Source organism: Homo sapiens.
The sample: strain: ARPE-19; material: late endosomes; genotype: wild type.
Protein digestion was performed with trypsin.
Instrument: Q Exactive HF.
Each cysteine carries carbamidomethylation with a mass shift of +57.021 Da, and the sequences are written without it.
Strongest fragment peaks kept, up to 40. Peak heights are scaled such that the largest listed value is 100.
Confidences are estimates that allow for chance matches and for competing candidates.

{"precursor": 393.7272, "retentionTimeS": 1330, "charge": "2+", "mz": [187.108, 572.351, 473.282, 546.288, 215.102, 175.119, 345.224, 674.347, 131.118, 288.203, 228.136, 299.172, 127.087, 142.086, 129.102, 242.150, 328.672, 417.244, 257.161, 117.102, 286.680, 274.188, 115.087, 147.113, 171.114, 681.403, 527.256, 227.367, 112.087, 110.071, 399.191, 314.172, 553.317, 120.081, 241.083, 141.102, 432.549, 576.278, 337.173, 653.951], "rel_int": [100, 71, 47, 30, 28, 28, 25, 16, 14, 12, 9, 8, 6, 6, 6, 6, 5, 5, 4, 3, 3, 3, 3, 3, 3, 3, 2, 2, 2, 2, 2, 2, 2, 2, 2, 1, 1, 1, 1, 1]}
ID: DVVQAVR (prob. 0.99)
PTMs: none
Monoisotopic mass: 785.4396 Da
Bond coverage: 5 of 6
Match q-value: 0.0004
Species: Homo sapiens
Residues whose order the peaks leave open: D1-V2
Peak labels:
| m/z | ion |
|---|---|
| 175.119 | y1 |
| 274.188 | y2 |
| 345.224 | y3 |
| 473.282 | y4 |
| 572.351 | y5 |
| 286.680 | y5^2+ |
| 215.102 | b2 |
| 314.172 | b3 |
| 257.161 | y2-17 |
| 187.108 | a2 |
| 171.114 | AV internal |
| 228.136 | VQ internal |
| 299.172 | VQA internal |
| 112.087 | immonium R-17 |